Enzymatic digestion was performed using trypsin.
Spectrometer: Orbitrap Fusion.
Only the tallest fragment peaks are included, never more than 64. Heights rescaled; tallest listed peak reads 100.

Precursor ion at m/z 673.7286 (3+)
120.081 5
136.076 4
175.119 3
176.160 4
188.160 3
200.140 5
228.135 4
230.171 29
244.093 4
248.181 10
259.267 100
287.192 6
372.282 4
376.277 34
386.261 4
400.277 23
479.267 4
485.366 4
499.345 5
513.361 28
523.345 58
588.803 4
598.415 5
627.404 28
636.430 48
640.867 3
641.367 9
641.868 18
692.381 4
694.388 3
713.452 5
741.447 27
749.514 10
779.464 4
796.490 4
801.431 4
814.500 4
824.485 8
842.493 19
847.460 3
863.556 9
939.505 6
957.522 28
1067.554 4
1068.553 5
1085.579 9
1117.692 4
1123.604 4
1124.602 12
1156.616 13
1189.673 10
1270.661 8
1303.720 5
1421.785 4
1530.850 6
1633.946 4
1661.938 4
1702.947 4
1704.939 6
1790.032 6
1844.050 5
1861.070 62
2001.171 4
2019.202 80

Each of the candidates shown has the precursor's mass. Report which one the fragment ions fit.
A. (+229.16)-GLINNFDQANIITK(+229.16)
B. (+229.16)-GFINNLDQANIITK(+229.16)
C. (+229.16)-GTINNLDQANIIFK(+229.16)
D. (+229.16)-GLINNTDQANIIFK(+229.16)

It's D: (+229.16)-GLINNTDQANIIFK(+229.16).

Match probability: 99%
Peak labels:
120.08 → imm. F
200.14 → internal IN-CO
228.14 → internal IN
230.17 → tag ion
244.09 → internal DQ
287.19 → b1+
372.28 → a2+
376.28 → y1+
400.28 → b2+
485.37 → a3+
513.36 → b3+
523.35 → y2+
627.40 → b4+
636.43 → y3+
713.45 → a5+
741.45 → b5+
749.51 → y4+
814.50 → a6+
824.49 → b6-H2O+
842.49 → b6+
863.56 → y5+
939.51 → b7-H2O+
957.52 → b7+
1068.55 → b8-NH3+
1085.58 → b8+
1156.62 → b9+
1270.66 → b10+